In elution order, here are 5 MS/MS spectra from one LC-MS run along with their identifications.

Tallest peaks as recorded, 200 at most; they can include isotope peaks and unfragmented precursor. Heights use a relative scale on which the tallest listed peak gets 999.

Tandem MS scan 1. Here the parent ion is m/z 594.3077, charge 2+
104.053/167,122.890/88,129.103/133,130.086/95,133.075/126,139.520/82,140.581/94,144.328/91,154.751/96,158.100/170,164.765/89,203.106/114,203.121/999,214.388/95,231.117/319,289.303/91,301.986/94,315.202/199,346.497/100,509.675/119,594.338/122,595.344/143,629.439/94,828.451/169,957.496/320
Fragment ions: 104.053 M immonium; 129.103 y1-H2O; 130.086 y1-NH3; 203.121 a2; 231.117 b2; 315.202 y3; 828.451 y8; 957.496 y9
Best match: MVEGNDVKPAK, probability 90%

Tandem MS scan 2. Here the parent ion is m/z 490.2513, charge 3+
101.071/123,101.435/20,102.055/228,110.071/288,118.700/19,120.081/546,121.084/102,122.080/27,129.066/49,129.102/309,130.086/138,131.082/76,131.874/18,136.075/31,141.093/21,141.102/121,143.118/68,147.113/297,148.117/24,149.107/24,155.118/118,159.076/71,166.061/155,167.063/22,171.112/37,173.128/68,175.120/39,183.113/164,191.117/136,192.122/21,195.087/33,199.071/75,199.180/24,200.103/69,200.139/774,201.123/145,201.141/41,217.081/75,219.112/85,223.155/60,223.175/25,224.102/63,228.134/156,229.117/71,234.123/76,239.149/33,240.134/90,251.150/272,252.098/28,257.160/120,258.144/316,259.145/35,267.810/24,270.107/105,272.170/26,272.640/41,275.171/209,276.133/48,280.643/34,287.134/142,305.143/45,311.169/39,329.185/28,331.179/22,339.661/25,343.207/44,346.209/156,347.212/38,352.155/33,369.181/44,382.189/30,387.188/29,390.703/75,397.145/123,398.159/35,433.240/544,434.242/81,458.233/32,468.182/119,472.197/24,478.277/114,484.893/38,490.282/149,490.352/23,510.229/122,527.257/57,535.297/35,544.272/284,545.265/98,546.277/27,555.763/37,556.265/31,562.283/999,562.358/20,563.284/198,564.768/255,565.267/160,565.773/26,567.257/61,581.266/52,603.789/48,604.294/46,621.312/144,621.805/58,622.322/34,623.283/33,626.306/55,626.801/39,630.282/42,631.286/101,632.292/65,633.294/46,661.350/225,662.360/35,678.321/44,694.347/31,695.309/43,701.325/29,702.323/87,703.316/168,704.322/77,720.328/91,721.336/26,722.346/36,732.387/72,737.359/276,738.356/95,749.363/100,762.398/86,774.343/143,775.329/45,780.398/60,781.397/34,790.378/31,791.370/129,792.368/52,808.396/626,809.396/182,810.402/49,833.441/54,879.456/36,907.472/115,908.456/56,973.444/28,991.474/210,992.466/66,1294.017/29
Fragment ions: 101.071 Q immonium; 102.055 E immonium; 110.071 H immonium; 129.102 y1-H2O; 130.086 y1-NH3; 131.082 internal-SA-CO; 143.118 internal-AV-CO; 147.113 y1; 148.117 y1 M+1; 159.076 internal-SA; 171.112 internal-AV; 195.087 internal-HG; 199.071 internal-ES-H2O; 200.103 internal-AQ; 200.139 a2; 201.123 internal-VE-CO; 201.141 a2 M+1; 217.081 internal-ES; 223.155 internal-IH-CO; 228.134 b2; 229.117 internal-VE; 251.150 internal-IH; 257.160 y2-H2O; 258.144 y2-NH3; 259.145 y2-NH3 M+1; 272.640 y5-H2O++; 275.171 y2; 287.134 internal-SAQ; 329.185 y3-NH3; 331.179 y6++; 346.209 y3; 347.212 y3 M+1; 369.181 b7++; 387.188 internal-AVES; 397.145 internal-HGSD; 433.240 y4; 434.242 y4 M+1; 478.277 b4; 535.297 b5; 544.272 y5-H2O; 555.763 y11-H2O++; 556.265 y11-H2O++ M+1; 562.283 y5; 563.284 y5 M+1; 564.768 y11++; 565.267 y11++ M+1; 565.773 y11++ M+2; 621.312 y12++; 661.350 y6; 720.328 b7-NH3; 721.336 b7-NH3 M+1; 732.387 y7; 737.359 b7; 738.356 b7 M+1; 780.398 a8; 781.397 a8 M+1; 790.378 b8-H2O; 791.370 b8-NH3; 792.368 b8-NH3 M+1; 808.396 b8; 809.396 b8 M+1; 810.402 b8 M+2; 907.472 b9; 991.474 y10
Best match: NIIHGSDAVESAQK, probability 99%

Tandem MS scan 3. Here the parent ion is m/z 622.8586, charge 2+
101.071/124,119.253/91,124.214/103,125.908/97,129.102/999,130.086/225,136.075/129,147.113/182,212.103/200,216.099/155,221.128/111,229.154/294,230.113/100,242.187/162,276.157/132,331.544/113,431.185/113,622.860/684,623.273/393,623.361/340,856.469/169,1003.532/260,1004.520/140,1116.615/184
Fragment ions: 129.102 y1-H2O; 130.086 y1-NH3; 147.113 y1; 242.187 b2; 276.157 y2; 622.860 prec++; 623.361 prec++ M+1; 856.469 b8; 1003.532 y9; 1116.615 y10
Best match: KLEETIAALEK, probability 99%

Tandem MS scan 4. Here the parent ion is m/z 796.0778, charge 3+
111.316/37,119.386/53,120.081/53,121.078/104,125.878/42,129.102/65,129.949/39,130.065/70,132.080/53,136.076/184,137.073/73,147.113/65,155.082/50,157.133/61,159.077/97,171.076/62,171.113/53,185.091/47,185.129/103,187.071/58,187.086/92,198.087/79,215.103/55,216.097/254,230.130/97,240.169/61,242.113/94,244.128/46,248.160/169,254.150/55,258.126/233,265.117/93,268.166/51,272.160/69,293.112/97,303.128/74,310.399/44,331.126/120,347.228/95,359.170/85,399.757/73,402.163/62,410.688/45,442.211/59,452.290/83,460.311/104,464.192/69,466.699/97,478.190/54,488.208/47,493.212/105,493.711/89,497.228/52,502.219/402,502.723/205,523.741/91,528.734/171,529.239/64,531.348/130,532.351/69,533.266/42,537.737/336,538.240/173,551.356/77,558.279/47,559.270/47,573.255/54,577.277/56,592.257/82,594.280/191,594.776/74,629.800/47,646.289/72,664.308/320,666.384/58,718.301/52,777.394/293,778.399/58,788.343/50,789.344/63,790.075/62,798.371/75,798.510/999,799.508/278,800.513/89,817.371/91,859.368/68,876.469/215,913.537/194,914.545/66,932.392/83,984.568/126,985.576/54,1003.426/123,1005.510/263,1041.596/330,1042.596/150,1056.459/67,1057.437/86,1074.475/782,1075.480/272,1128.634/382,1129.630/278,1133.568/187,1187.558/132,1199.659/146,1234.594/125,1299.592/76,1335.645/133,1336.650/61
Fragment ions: 129.102 y1-H2O; 147.113 y1; 155.082 internal-PG; 157.133 internal-AL-CO; 159.077 internal-AS; 171.113 internal-GI; 185.129 internal-AL; 187.071 internal-DA; 198.087 b2-H2O; 215.103 internal-DV; 216.097 b2; 244.128 internal-DK; 248.160 y2; 254.150 internal-LAS-H2O; 268.166 internal-PGI; 272.160 internal-LAS; 303.128 b3; 331.126 internal-SGAD; 347.228 y3; 399.757 y8++; 460.311 y4; 466.699 b9++; 493.212 b10-H2O++; 493.711 b10-H2O++ M+1; 502.219 b10++; 502.723 b10++ M+1; 528.734 b11-H2O++; 529.239 b11-H2O++ M+1; 531.348 y5; 532.351 y5 M+1; 537.737 b11++; 538.240 b11++ M+1; 551.356 internal-PGIALV; 594.280 b12++; 594.776 b12++ M+1; 629.800 b13++; 664.308 b14-H2O++; 718.301 b7; 790.075 prec-H2O+++; 798.510 y8; 799.508 y8 M+1; 800.513 y8 M+2; 817.371 b8; 913.537 y9; 914.545 y9 M+1; 932.392 b9; 984.568 y10; 985.576 y10 M+1; 1003.426 b10; 1005.510 y21-NH3++; 1041.596 y11; 1042.596 y11 M+1; 1056.459 b11-H2O; 1057.437 b11-NH3; 1074.475 b11; 1075.480 b11 M+1; 1128.634 y12; 1129.630 y12 M+1; 1187.558 b12; 1199.659 y13
Best match: TNSGDKDVDAALASGADPGIALVTK, probability 99%

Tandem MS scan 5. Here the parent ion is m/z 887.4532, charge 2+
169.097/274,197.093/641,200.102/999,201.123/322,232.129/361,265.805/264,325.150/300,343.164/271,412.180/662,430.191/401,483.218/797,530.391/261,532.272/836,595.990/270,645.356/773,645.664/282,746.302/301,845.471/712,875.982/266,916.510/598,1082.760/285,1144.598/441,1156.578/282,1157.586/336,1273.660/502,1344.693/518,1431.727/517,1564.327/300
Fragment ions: 197.093 b2-H2O; 200.102 internal-AQ; 201.123 internal-TV; 325.150 b3-H2O; 343.164 b3; 412.180 b4-H2O; 430.191 b4; 483.218 b5-H2O; 532.272 y4; 645.356 y5; 845.471 y7; 916.510 y8; 1273.660 y11; 1344.693 y12; 1431.727 y13
Best match: (+42.01)-TAQSAEDLATVLEQQK, probability 90%

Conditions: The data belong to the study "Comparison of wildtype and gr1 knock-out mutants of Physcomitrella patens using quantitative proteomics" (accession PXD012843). Organism(s): Physcomitrium patens. Sample details: material: protonema; treatment: high light; time: 1 h; mixed genotypes: wild type background (plastid roGFP2 sensor line) and gr1 knockout. The digest was prepared with trypsin. The spectra come from Q Exactive, and fragmentation was by HCD.